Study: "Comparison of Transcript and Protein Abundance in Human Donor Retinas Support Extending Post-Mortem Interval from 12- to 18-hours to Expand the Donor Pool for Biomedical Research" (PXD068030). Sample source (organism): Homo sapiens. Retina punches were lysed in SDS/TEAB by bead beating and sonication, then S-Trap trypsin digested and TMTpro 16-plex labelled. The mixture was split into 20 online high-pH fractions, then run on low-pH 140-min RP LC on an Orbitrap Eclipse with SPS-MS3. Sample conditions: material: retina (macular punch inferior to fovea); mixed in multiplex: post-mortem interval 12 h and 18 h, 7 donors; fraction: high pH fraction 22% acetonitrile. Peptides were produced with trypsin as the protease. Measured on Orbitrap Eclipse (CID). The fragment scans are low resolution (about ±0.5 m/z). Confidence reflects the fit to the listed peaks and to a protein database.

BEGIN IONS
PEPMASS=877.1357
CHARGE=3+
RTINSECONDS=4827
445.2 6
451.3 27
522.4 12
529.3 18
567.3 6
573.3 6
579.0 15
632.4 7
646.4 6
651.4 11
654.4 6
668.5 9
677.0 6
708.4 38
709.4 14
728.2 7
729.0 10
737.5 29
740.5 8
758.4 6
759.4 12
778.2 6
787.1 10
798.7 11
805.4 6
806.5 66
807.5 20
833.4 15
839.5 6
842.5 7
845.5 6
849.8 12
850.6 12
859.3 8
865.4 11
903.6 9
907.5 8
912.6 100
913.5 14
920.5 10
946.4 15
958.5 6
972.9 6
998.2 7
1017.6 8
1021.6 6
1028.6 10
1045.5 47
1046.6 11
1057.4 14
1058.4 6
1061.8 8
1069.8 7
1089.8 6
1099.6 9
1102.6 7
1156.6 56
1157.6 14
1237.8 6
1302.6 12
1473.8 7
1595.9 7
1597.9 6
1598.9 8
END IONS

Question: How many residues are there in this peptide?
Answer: Length: 17 residues.

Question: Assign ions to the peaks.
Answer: y1 at 451.3; b6++ at 529.3; b7++ at 579.0; y8++ at 632.4; y3 at 709.4; y10++ at 737.5; b10++ at 740.5; y11++ at 787.1; y4 at 806.5; y4 isotope at 807.5; b13-H2O++ at 903.6; y5 at 907.5; b13++ at 912.6; b5 at 958.5; y6 at 1021.6; b6 at 1057.4; b6 isotope at 1058.4; b7 at 1156.6; b7 isotope at 1157.6; y10 at 1473.8

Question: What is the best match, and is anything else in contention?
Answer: [+304.2071]-YDDM[+15.9949]LVVPIIENTPEEK[+304.2071]
How sure: confident

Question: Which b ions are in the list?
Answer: b5, b6, b7, b10 and b13.

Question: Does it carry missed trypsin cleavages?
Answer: None were missed.

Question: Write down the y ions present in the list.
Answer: y1, y3, y4, y5, y6, y8, y10 and y11.